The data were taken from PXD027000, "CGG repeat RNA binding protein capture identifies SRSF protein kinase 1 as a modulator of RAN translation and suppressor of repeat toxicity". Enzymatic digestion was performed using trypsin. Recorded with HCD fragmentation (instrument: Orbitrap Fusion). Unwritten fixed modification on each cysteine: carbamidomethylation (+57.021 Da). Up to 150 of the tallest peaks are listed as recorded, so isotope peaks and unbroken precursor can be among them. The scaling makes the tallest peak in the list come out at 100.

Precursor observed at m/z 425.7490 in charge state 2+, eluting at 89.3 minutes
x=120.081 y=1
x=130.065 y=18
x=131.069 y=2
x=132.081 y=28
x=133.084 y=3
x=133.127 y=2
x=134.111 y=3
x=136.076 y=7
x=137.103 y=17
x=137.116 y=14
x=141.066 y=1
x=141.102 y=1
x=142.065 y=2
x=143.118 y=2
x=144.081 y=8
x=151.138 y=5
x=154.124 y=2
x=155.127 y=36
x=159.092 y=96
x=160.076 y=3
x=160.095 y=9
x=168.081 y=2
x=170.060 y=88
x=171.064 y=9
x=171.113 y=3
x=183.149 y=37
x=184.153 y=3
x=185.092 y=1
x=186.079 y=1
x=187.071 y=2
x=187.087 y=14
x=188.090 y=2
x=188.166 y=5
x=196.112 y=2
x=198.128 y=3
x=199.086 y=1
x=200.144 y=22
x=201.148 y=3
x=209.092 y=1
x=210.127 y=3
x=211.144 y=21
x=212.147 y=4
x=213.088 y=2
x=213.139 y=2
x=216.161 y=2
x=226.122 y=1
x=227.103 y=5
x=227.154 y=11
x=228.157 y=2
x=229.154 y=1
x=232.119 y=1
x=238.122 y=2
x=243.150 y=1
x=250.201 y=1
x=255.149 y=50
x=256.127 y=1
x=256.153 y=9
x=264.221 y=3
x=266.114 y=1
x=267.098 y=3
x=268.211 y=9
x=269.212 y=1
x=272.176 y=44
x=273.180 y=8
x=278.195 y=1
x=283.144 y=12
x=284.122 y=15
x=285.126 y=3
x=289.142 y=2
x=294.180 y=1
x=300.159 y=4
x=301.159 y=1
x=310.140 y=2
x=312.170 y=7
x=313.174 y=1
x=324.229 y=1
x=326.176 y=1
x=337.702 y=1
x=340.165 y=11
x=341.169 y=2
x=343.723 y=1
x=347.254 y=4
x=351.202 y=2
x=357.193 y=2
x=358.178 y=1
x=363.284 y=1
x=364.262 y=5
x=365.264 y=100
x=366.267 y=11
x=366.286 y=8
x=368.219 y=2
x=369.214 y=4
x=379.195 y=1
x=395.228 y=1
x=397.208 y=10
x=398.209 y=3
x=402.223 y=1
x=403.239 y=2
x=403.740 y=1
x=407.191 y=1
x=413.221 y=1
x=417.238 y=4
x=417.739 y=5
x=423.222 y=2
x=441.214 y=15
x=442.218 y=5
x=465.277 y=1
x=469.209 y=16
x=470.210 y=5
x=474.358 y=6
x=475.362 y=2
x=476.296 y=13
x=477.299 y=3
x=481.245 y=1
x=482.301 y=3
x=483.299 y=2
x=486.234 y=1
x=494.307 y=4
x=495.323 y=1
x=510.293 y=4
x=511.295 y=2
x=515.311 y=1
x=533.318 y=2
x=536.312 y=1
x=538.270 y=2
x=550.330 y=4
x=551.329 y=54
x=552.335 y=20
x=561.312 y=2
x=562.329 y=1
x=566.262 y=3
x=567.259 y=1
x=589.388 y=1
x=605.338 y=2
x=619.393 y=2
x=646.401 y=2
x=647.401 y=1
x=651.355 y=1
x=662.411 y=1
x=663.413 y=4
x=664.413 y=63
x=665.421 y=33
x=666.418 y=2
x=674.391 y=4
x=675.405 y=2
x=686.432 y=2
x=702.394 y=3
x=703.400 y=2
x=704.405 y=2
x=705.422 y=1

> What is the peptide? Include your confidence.
1. WLGEPIK(+8.01): 0.99

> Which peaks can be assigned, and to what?
* 137.116 = y1-18
* 143.118 = LG-28 internal
* 155.127 = y1
* 159.092 = W immonium
* 160.095 = W immonium isotope
* 171.113 = LG internal
* 183.149 = PI-28 internal
* 184.153 = PI-28 internal isotope
* 187.071 = GE internal
* 209.092 = EP-18 internal
* 211.144 = PI internal
* 212.147 = PI internal isotope
* 227.103 = EP internal
* 250.201 = y2-18
* 266.114 = GEP-18 internal
* 268.211 = y2
* 269.212 = y2 isotope
* 272.176 = a2
* 273.180 = a2 isotope
* 284.122 = GEP internal
* 285.126 = GEP internal isotope
* 347.254 = y3-18
* 357.193 = b3
* 365.264 = y3
* 366.267 = y3 isotope
* 397.208 = LGEP internal
* 398.209 = LGEP internal isotope
* 417.238 = prec-17^2
* 476.296 = y4-18
* 477.299 = y4-18 isotope
* 486.234 = b4
* 494.307 = y4
* 533.318 = y5-18
* 551.329 = y5
* 552.335 = y5 isotope
* 646.401 = y6-18
* 647.401 = y6-18 isotope
* 664.413 = y6
* 665.421 = y6 isotope

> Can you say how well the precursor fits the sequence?
Calculation gives m/z 425.7493, hence an error of -0.6 ppm.

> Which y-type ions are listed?
y1, y2, y3, y4, y5 and y6.

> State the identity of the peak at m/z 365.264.
That peak, m/z 365.264, is y3: the last 3 residues (PIK), charge 1+.